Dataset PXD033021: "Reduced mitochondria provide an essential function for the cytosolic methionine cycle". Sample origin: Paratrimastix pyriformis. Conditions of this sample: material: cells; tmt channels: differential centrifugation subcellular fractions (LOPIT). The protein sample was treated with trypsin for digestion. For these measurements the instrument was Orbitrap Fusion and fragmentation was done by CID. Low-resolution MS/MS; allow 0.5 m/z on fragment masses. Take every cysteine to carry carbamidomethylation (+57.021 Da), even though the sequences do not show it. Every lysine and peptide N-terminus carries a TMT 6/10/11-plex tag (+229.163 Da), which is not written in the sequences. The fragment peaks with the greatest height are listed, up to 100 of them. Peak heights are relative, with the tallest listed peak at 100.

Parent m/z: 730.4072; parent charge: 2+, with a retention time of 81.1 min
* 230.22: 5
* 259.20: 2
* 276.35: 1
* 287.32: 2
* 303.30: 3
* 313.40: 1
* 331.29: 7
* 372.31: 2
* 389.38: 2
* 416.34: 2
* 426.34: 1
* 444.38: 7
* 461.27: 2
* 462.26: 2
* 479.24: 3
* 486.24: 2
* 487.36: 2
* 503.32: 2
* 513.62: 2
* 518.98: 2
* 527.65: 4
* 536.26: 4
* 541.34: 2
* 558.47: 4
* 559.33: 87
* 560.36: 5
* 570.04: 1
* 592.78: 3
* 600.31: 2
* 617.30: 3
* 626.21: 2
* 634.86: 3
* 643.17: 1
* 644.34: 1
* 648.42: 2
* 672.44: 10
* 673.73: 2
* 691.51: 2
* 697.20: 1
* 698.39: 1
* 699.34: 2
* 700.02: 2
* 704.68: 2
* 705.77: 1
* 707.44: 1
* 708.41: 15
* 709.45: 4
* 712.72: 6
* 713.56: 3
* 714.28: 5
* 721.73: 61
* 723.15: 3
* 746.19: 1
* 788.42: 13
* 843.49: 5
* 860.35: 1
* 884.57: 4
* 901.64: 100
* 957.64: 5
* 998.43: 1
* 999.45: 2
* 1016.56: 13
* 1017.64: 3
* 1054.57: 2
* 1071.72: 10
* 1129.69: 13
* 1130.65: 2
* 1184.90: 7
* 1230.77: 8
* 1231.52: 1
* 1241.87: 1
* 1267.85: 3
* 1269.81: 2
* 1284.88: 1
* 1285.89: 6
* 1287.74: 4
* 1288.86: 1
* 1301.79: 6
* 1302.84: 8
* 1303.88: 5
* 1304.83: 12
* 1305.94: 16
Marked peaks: 303.30 [a1], 331.29 [b1], 444.38 [b2], 503.32 [y4], 559.33 [b3], 560.36 [b3 13C], 617.30 [y5], 672.44 [b4], 721.73 [p-H2O++], 788.42 [y7], 843.49 [b6], 884.57 [y8-NH3], 901.64 [y8], 957.64 [b7], 1016.56 [y9], 1017.64 [y9 13C], 1071.72 [b8], 1129.69 [y10], 1130.65 [y10 13C], 1184.90 [b9], 1267.85 [b10-H2O], 1285.89 [b10]
Top candidate: TLDLGNNNITR
Estimated confidence: almost certain
PTMs: only the fixed ones; Precursor error: +0.3 ppm; Intensity explained: 67%; Backbone bonds with an ion: 9 of 10; Source protein: Microtubule-associated protein (PAPYR_2666, A0ABQ8UT06); Position in protein: 94-104; Organism: Paratrimastix pyriformis; Residues the ladder does not order: G5-N6